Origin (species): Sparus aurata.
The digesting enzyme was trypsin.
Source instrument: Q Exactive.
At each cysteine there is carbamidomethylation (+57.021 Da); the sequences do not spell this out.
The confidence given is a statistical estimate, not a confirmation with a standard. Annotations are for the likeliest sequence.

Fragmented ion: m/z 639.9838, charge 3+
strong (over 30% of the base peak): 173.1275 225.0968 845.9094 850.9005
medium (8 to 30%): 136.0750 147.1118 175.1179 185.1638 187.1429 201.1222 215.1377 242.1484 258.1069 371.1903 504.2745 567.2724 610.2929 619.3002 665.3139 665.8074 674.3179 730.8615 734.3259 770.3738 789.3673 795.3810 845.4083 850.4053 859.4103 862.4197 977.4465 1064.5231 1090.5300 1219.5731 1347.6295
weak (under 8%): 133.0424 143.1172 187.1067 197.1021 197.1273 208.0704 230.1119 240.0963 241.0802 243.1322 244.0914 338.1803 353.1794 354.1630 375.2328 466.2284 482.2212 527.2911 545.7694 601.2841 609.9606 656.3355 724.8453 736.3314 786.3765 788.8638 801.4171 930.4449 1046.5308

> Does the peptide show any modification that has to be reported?
Negative.

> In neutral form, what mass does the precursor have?
It is 1916.930 Da, since (m/z − 1.00728) × 3 gives that value.

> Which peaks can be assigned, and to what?
y(1)+ 175.1179, y(3)+ 375.2328, y(4)+ 504.2745, y(5)+ 619.3002, y(6)+ 734.3259, y(7)+ 862.4197, y(8)+ 977.4465, y(9)+ 1090.5300, y(9)++ 545.7694, y(10)+ 1219.5731, y(10)++ 610.2929, y(11)+ 1347.6295, y(11)++ 674.3179, y(12)++ 730.8615, y(13)++ 795.3810, y(14)++ 859.4103, b(2)+ 201.1222, y(5)-H2O+ 601.2841, y(11)-H2O++ 665.3139, y(11)-NH3++ 665.8074, y(13)-H2O++ 786.3765, y(14)-H2O++ 850.4053, y(14)-NH3++ 850.9005, a(2)+ 173.1275, int. EI-CO 215.1377, int. QE-CO 230.1119, int. QE-H2O 240.0963, int. LQ 242.1484, int. EI 243.1322, int. QE 258.1069, int. LQE-H2O 353.1794, int. LQE 371.1903

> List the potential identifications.
* SLQEIQELDKDDESLR [firm, 99%]

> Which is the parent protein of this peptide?
Rho GDP-dissociation inhibitor 1 (ARHGDIA, A0A671YPH1), residues 34 to 49.

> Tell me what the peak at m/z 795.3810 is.
Identity of m/z 795.3810: y(13)++ - the last 13 residues (EIQELDKDDESLR), charge 2+.